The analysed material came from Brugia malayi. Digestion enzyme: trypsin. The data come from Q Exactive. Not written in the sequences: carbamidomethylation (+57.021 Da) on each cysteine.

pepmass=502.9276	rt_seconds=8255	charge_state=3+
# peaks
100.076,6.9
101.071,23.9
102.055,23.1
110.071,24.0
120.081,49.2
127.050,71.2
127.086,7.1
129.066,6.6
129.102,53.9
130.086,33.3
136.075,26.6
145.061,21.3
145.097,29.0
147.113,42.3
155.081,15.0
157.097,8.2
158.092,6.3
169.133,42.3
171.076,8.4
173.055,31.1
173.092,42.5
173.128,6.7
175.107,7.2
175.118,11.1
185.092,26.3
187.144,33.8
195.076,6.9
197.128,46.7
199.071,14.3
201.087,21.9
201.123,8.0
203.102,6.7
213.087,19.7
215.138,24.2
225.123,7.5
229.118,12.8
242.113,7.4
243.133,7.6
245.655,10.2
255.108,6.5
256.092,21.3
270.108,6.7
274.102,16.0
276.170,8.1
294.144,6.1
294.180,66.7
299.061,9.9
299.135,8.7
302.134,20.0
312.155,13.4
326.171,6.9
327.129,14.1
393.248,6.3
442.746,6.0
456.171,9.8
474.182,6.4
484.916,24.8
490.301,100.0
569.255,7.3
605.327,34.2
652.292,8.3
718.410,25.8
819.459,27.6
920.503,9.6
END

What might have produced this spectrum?
1. GDTAELTTIDPVFK, probability 99%

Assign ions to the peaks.
102.055 -> immonium E | 120.081 -> immonium F | 129.102 -> y1-H2O | 130.086 -> y1-NH3 | 145.061 -> a2 | 145.097 -> int TA-CO | 147.113 -> y1 | 155.081 -> int TA-H2O | 173.055 -> b2 | 173.092 -> int TA | 175.107 -> int TT-CO | 185.092 -> int DP-CO | 187.144 -> int LT-CO | 197.128 -> y3^2 | 201.087 -> int AE | 201.123 -> int ID-CO | 203.102 -> int TT | 213.087 -> int DP | 215.138 -> int LT | 225.123 -> int EL-H2O | 229.118 -> int ID | 243.133 -> int EL | 245.655 -> y4^2 | 256.092 -> b3-H2O | 274.102 -> b3 | 276.170 -> y2-H2O | 294.180 -> y2 | 302.134 -> int TAE | 312.155 -> int DPV | 326.171 -> int IDP | 327.129 -> b4-H2O | 393.248 -> y3 | 456.171 -> b5-H2O | 474.182 -> b5 | 490.301 -> y4 | 569.255 -> b6-H2O | 605.327 -> y5 | 718.410 -> y6 | 819.459 -> y7 | 920.503 -> y8

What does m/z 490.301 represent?
What appears at m/z 490.301 is y4, namely the last 4 residues (PVFK), charge 1+.

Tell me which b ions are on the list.
b2, b3 and b5.

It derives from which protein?
Bm4711 (bma-ttr-45, A0A0J9XZR7), residues 86 to 99 (other genes whose proteins hold it: 1).